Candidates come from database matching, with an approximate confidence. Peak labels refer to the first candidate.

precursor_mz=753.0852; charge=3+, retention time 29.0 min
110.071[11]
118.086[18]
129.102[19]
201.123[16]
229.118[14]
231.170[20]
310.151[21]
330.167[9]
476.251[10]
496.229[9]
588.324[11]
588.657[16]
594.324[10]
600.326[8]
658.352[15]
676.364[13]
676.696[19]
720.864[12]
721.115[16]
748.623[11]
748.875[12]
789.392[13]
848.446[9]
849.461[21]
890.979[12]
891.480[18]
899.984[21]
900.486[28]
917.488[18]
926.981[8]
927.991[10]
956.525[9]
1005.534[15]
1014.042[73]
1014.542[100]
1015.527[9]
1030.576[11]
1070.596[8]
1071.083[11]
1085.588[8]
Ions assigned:
ion	m/z
y1	118.086
y2	231.170
b3	310.151
b4	496.229
b9	1085.588
b15²⁺	849.461
b16²⁺	899.984
b17²⁺	956.525
b18²⁺	1014.042
b16-H2O²⁺	890.979
b18-NH3²⁺	1005.534
internal TLD	330.167
imm. H	110.071
b16-H2O²⁺+i	891.480
b16²⁺+i	900.486
b18²⁺+i	1014.542
Suggested sequence: TAHWKKAYVKLANGETLDLV 0.90
Modified residues: none | Elemental formula: C104H165N27O29 | Theoretical neutral mass: 2256.2267 Da | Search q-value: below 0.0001 | Protein match: Large ribosomal subunit protein uL23 (rplW, B2UMT8) | Location: 75-94 | Measured neutral mass: 2256.234 Da | Stretches of unproven order: T1-H3, K5-V9, K10-E15

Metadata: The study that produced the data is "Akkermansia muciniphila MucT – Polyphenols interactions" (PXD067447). The sample was sourced from Akkermansia muciniphila ATCC BAA-835. Sample details: strain: MucT (ATCC BAA-835); material: cells; medium: basal medium; treatment: vehicle control; time: 21 h. Protein digestion was performed with trypsin. The fragmentation method was HCD, and the measurements were made on Orbitrap Exploris 480.